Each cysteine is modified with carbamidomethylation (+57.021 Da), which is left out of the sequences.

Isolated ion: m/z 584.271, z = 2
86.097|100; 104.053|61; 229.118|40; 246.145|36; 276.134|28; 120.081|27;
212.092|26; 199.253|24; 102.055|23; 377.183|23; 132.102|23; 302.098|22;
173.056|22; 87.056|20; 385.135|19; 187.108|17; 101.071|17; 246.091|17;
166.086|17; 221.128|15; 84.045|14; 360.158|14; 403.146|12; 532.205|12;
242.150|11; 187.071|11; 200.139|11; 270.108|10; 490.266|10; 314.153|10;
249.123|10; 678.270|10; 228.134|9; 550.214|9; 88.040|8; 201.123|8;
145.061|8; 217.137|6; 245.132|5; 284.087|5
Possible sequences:
1. DGETFQLMNL [99%]
Mods: none
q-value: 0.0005
Protein match: Alpha-2u globulin (Mup5, Q9JJI2)
Observed mass: 1166.527 Da
Termini: one end was not made by the enzyme
Peak annotations: {"132.10": "y1", "246.15": "y2", "377.18": "y3", "490.27": "y4", "173.06": "b2", "302.10": "b3", "403.15": "b4", "550.21": "b5", "678.27": "b6", "228.13": "y2-H2O", "229.12": "y2-NH3", "360.16": "y3-NH3", "284.09": "b3-H2O", "385.14": "b4-H2O", "532.21": "b5-H2O", "88.04": "a1", "145.06": "a2", "187.07": "internal GE", "217.14": "internal LM-CO", "221.13": "internal TF-CO", "242.15": "internal QL", "245.13": "internal LM", "246.09": "internal MN", "249.12": "internal TF", "276.13": "internal FQ", "84.05": "E-H2O immonium", "86.10": "L/I immonium", "87.06": "N immonium", "101.07": "Q immonium", "102.06": "E immonium", "104.05": "M immonium", "120.08": "F immonium"}

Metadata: In terms of species, the sample is from Rattus norvegicus. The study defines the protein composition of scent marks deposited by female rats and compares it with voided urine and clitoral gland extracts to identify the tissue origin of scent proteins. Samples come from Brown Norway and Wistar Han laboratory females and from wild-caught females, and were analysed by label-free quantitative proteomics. Sample details: method: nanoLC-MS/MS, data-dependent acquisition, label-free. Digestion protease: trypsin.